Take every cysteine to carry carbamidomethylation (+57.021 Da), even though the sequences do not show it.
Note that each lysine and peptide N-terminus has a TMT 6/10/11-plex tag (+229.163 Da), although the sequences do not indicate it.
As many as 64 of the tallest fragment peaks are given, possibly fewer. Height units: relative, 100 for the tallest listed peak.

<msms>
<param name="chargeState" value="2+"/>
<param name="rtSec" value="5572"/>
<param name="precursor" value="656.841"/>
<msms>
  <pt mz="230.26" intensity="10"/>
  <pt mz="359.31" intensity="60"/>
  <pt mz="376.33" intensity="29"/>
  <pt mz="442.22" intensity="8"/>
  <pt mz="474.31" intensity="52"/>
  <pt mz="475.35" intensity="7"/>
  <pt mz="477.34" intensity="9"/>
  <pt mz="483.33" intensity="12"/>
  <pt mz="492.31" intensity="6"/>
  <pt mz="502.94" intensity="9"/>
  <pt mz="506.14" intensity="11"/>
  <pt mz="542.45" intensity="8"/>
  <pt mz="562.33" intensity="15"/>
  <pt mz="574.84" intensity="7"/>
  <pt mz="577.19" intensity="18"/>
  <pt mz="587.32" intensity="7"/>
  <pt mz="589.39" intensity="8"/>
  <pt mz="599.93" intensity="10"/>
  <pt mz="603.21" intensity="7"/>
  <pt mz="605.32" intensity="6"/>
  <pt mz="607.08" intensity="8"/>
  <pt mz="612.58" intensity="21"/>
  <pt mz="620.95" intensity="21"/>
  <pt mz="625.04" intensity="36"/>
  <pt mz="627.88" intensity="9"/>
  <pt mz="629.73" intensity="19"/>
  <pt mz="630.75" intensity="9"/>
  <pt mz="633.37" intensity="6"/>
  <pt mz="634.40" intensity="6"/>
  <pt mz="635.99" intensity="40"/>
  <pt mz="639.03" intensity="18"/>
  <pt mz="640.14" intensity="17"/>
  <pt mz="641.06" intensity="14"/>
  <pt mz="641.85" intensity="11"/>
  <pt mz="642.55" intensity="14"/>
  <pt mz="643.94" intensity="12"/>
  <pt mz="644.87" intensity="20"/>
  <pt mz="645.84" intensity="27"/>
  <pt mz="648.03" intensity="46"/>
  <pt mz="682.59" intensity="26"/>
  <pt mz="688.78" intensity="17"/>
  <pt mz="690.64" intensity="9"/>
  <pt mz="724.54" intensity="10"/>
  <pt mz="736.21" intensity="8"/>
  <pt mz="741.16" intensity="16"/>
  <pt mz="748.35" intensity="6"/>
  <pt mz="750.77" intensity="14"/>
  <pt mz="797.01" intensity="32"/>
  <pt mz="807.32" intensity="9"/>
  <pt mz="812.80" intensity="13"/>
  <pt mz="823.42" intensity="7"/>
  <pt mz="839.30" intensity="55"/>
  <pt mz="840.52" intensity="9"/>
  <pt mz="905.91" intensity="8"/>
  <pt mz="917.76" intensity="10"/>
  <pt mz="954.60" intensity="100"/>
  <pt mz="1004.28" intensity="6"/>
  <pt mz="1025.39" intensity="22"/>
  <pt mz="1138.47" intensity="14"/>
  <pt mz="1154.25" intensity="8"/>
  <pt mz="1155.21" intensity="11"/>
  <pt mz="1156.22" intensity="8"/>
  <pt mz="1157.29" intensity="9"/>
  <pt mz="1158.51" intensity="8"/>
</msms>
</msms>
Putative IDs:
#1 EFAFDDALR, 99%
PTMs: only the fixed ones
Elemental formula: C57[13C]4H90N13[15N]O18
Source protein: TBC1 domain family member 25 (TBC1D25, Q3MII6)
Location: 417-425
Measured neutral mass: 1311.667 Da
Order not shown by the fragments: D6-A7
Ion assignments:
y3 or b1 359.31
y4 474.31
y4 M+1 475.35
b2 506.14
b3 577.19
y5 589.39
parent-H2O^2 648.03
b4 724.54
y6 736.21
y7 807.32
b5 839.30
y8 954.60
b7 1025.39
b8 1138.47

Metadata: organism=Homo sapiens. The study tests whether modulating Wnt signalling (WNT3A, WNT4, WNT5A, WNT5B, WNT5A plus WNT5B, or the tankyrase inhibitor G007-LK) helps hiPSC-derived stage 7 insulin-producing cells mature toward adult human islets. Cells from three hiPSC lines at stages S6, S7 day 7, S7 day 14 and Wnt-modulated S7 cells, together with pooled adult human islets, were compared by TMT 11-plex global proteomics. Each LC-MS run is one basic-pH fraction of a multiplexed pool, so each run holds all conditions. Enzyme used for proteolysis: trypsin. The peptide ions were fragmented by CID; the mass spectrometer was Orbitrap Fusion. Low-resolution MS/MS; allow 0.5 m/z on fragment masses.